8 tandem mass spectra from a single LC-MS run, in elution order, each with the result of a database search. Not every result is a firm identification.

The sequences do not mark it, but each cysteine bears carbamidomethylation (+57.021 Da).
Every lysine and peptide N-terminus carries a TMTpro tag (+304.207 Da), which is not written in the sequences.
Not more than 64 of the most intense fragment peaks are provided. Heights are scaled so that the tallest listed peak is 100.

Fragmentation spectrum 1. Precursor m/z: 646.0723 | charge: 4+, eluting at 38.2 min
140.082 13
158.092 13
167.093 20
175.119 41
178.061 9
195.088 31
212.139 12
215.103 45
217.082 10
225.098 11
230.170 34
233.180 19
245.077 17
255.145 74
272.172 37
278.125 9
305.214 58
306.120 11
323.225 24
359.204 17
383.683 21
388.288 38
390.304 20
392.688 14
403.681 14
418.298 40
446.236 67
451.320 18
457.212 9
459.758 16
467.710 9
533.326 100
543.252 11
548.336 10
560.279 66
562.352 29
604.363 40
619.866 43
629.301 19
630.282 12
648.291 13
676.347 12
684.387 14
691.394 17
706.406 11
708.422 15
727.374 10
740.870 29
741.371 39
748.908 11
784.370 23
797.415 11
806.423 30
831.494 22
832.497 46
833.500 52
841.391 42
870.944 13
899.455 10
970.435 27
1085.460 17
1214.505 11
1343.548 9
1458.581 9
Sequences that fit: {"IDASKN[+0.9840]EEDEGHSNSSPR": 0.99}
Monoisotopic mass: 2580.2549 Da | Observed mass: 2580.260 Da
Fragment ions: 175.12: y1; 272.17: y2; 359.20: y3; 446.24: y4; 560.28: y5; 784.37: y7; 392.69: y7 2+; 841.39: y8; 970.44: y9; 1085.46: y10; 1214.51: y11; 1343.55: y12; 1458.58: y13; 418.30: b1; 533.33: b2; 604.36: b3; 691.39: b4; 562.35: b5 2+; 619.87: b6 2+; 684.39: b7 2+; 748.91: b8 2+; 806.42: b9 2+; 870.94: b10 2+; 899.46: b11 2+; 158.09: y1-NH3; 255.15: y2-NH3; 543.25: y5-NH3; 629.30: y6-H2O; 630.28: y6-NH3; 383.68: y7-H2O 2+; 797.42: b9-H2O 2+; 390.30: a1; 167.09: internal GH-CO; 195.09: internal GH; 217.08: internal N[+0.9840]E-CO; 225.10: internal HS; 245.08: internal N[+0.9840]E; 548.34: internal KN[+0.9840]; 706.41: internal DASK; 305.21: whole tag

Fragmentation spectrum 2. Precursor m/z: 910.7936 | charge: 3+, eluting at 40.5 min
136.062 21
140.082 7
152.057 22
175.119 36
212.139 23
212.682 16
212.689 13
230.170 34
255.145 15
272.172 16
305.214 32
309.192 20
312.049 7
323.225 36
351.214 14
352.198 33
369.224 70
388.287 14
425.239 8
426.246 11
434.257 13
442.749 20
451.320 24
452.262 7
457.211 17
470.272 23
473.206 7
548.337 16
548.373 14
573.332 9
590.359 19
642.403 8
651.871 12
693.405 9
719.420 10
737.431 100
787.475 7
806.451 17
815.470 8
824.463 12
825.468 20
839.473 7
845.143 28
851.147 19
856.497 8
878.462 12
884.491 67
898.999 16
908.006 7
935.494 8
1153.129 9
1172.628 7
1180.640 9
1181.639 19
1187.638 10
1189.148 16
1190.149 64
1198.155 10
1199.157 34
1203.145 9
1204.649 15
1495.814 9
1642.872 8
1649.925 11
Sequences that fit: {"ERPQS[+79.9663]PGKQES[+79.9663]PGITPPR selected as M+1": 0.98}
Monoisotopic mass: 2728.3596 Da | Observed mass: 2729.359 Da (M+1 peak)
Fragment ions: 175.12: y1; 272.17: y2; 369.22: y3; 470.27: y4; 737.43: y7; 434.26: b1; 590.36: b2; 815.47: b4; 255.15: y2-NH3; 351.21: y3-H2O; 352.20: y3-NH3; 452.26: y4-H2O; 719.42: y7-H2O; 806.45: y8-H3PO4; 935.49: y9-H3PO4; 1649.93: y13-H3PO4; 825.47: y13-H3PO4 2+; 573.33: b2-NH3; 884.49: b5-H3PO4; 442.75: b5-H3PO4 2+; 787.48: a4; 305.21: whole tag

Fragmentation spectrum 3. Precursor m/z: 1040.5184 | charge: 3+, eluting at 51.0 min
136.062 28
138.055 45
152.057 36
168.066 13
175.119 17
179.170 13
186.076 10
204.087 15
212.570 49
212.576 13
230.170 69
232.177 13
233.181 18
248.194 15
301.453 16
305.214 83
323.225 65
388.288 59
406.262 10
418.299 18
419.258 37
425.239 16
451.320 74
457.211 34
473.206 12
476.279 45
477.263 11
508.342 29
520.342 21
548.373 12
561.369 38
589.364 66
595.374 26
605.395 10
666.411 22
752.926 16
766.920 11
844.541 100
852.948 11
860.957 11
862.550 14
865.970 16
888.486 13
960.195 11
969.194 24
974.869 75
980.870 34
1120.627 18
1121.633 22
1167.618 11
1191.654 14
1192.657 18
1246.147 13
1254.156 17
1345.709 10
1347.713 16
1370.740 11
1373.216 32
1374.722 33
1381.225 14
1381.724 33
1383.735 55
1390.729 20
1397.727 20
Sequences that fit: {"NGLPGS[+79.9663]RPGS[+79.9663]PEREVPASAQASGK selected as M+2": 0.90}
Monoisotopic mass: 3116.5302 Da | Observed mass: 3118.533 Da (M+2 peak)
Fragment ions: 451.32: y1; 508.34: y2; 595.37: y3; 666.41: y4; 1120.63: y9; 752.93: y12 2+; 865.97: y14 2+; 419.26: b1; 476.28: b2; 589.36: b3; 561.37: a3; 305.21: whole tag; 1121.63: y9 13C

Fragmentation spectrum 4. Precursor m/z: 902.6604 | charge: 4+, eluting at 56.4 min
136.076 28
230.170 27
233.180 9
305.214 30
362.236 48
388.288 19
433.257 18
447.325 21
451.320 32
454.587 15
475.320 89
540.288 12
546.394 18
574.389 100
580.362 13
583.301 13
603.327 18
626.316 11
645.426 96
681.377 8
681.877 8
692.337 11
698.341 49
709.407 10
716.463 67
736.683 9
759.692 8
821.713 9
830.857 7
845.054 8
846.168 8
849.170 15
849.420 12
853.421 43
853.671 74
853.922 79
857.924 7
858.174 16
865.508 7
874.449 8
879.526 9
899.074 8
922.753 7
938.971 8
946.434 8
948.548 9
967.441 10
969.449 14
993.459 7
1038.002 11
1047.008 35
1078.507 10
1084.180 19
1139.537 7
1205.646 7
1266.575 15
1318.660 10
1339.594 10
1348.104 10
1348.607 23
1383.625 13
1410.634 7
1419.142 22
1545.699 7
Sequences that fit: {"GLVAAYS[+79.9663]GES[+79.9663]DSEEEQERGGPEREEK selected as M+1": 0.65, "GLVAAYS[+79.9663]GESDS[+79.9663]EEEQERGGPEREEK selected as M+1": 0.25, "GLVAAYSGES[+79.9663]DS[+79.9663]EEEQERGGPEREEK selected as M+1": 0.05}
Positional isomers that this scan does not fully resolve.
Observed mass: 3606.612 Da (M+1 peak)
Fragment ions, taking the likeliest candidate: 451.32: y1; 580.36: y2; 709.41: y3; 865.51: y4; 433.26: y4 2+; 1205.65: y8; 603.33: y8 2+; 681.38: y9 2+; 454.59: y9 3+; 540.29: y11 3+; 874.45: y12 2+; 583.30: y12 3+; 938.97: y13 2+; 626.32: y13 3+; 1047.01: y15 2+; 698.34: y15 3+; 736.68: y16 3+; 362.24: b1; 475.32: b2; 574.39: b3; 645.43: b4; 716.46: b5; 879.53: b6; 1038.00: y15-H2O 2+; 948.55: b7-H3PO4; 447.33: a2; 546.39: a3; 136.08: imm Y; 305.21: whole tag; 681.88: y9 2+ 13C

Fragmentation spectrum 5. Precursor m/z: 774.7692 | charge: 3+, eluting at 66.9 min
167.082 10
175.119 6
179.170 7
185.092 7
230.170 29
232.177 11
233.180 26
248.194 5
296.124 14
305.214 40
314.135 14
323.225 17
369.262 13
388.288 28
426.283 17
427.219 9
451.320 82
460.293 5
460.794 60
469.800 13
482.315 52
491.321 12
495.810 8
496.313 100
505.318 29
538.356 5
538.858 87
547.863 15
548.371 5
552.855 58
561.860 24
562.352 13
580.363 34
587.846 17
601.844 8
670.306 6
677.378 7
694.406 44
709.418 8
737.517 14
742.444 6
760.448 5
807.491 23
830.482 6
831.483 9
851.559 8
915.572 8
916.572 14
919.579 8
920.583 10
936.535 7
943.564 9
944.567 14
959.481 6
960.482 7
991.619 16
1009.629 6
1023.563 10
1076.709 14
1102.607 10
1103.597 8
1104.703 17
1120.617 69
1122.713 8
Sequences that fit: none found
Observed mass: 2321.286 Da

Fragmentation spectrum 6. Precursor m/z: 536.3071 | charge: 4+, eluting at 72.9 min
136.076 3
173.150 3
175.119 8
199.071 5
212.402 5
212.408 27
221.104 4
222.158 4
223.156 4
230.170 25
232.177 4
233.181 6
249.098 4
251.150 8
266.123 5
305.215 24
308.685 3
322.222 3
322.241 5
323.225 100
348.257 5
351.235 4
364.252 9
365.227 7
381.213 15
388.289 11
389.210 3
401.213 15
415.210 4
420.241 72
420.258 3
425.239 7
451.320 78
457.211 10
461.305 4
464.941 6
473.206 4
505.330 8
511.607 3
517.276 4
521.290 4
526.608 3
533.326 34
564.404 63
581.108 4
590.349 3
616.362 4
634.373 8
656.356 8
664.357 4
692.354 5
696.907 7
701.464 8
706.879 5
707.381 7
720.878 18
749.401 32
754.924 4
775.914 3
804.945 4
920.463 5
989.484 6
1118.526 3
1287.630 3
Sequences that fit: {"LT[+79.9663]S[+79.9663]LKEHIK selected as M+1": 0.95}
Monoisotopic mass: 2140.1880 Da | Observed mass: 2141.199 Da (M+1 peak)
Fragment ions: 451.32: y1; 564.40: y2; 701.46: y3; 351.24: y3 2+; 656.36: b5 2+; 720.88: b6 2+; 526.61: b7 3+; 305.22: whole tag

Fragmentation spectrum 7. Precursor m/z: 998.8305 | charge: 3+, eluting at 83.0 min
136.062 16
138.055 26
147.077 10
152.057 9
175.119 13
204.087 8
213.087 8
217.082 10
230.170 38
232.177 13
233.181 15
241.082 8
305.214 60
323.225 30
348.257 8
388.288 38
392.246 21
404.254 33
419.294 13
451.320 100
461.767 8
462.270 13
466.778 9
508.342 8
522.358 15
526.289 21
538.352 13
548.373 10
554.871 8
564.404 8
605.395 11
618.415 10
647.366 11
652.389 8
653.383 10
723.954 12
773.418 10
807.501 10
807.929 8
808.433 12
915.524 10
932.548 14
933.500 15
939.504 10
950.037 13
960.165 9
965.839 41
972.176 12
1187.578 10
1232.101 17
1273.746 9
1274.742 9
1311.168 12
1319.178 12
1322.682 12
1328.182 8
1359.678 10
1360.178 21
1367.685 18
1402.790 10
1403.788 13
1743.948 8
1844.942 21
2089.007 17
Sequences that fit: no peptide assigned
Observed mass: 2993.470 Da

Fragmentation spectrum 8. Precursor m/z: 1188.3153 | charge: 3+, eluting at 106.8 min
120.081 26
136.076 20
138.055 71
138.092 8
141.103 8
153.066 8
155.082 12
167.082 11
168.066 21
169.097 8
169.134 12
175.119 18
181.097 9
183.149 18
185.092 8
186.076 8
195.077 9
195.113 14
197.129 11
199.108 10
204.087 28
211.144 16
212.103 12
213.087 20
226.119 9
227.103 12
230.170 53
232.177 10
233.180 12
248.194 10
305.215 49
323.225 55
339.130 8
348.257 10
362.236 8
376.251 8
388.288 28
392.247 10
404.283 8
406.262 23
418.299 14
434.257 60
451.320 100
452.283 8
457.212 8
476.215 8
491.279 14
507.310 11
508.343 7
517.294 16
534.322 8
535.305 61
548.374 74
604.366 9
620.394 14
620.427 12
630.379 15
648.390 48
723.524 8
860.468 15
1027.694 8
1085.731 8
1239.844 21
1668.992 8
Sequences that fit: {"EIVPESGYSASIDEINEADLVRPLLPK": 0.60}
Observed mass: 3561.924 Da
Fragment ions: 451.32: y1; 548.37: y2; 1027.69: y6; 1239.84: y8; 620.43: y8 2+; 1668.99: y12; 434.26: b1; 406.26: a1; 136.08: imm Y; 305.22: whole tag

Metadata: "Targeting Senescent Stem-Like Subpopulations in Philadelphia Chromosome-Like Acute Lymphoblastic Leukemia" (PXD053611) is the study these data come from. Taxon: Mus musculus. Sample details: run type: fraction series; material: leukemia cells from xenograft; health: CRLF2-rearranged Ph-like B-cell acute lymphoblastic leukemia; treatment: ruxolitinib in vivo; extract: TiO2 phosphopeptide enrichment; mixed channels: ruxolitinib 0, 3, 7, 28, 56 days in two xenograft models; fraction: 19. Enzyme used for proteolysis: trypsin. Mass spectrometer Q Exactive HF, fragmentation HCD.